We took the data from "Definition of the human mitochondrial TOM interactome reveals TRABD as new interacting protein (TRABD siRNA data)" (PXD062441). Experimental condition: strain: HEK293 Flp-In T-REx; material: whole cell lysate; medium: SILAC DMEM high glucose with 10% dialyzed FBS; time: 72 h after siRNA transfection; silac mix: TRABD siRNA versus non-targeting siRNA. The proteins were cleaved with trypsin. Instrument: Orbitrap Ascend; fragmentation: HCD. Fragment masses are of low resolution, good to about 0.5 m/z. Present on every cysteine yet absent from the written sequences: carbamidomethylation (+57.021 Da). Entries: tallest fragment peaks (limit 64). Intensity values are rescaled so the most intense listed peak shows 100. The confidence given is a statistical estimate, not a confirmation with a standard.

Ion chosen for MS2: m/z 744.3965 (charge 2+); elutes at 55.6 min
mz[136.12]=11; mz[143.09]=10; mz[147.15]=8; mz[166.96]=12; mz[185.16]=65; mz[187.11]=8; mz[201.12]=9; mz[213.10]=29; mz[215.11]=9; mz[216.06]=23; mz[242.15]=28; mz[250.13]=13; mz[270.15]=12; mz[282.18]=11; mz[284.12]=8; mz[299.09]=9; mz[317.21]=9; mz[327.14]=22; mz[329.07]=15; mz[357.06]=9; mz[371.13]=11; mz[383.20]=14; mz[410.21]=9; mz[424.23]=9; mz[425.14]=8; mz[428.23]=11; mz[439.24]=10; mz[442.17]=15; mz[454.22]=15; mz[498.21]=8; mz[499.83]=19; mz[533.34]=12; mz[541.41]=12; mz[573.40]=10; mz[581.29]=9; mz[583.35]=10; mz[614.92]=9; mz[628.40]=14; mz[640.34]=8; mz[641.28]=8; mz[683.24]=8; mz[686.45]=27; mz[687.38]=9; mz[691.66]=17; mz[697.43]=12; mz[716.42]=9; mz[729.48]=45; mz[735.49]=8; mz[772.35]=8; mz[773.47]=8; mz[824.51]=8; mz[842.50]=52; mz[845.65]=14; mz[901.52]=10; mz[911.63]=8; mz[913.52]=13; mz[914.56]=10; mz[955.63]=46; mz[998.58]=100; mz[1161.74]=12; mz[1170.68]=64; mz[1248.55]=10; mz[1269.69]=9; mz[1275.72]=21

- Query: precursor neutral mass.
  Using (m/z − 1.00728) × 2, the mass is 1486.778 Da.

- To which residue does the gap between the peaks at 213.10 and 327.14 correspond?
  The spacing comes out at 114.04. That corresponds to asparagine (N), residue mass 114.04.

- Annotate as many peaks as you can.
  136.12: immonium Y
185.16: y1 or a2
213.10: b2
282.18: y2
299.09: a3
327.14: b3
383.20: y3
499.83: y9++
581.29: y10++
583.35: y5
697.43: y6
735.49: precursor-H2O++
773.47: b7-H2O
901.52: y8
998.58: y9
1161.74: y10
1275.72: y11

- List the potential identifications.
  LVNYPGFNISTPR[Label:13C(6)15N(4)], 99%

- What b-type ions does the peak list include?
  b2 and b3.